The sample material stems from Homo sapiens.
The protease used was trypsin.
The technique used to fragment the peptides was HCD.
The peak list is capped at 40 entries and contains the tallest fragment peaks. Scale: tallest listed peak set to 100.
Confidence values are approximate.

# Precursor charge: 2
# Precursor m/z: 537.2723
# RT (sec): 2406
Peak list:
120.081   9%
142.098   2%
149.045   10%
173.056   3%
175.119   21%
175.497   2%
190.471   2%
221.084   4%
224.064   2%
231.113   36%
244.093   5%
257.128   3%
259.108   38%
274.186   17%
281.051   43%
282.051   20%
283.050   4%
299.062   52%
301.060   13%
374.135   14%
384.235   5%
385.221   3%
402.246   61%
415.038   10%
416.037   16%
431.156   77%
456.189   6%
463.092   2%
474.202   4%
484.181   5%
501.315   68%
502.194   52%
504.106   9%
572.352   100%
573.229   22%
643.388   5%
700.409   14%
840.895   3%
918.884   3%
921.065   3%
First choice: [-17.0265]-QFDGAAVQVR
Chance of being right: 99%
Modified residues: cyclisation to pyroglutamate on the N-terminus; Molecular formula: C47H72N14O15; Cleavages seen: 8 of 9; From protein: Advillin (AVIL, O75366); Location: 466-475; Protein's organism: Homo sapiens; Residues the ladder does not order: Q1-F2
Assignments:
y1	175.119
y2	274.186
y3	402.246
y4	501.315
y5	572.352
y6	643.388
y7	700.409
b2	259.108
b3	374.135
b4	431.156
b5	502.194
b6	573.229
y3-H2O	384.235
y3-NH3	385.221
b5-H2O	484.181
a2	231.113
a5	474.202
DG internal	173.056
DGA internal	244.093
F immonium	120.081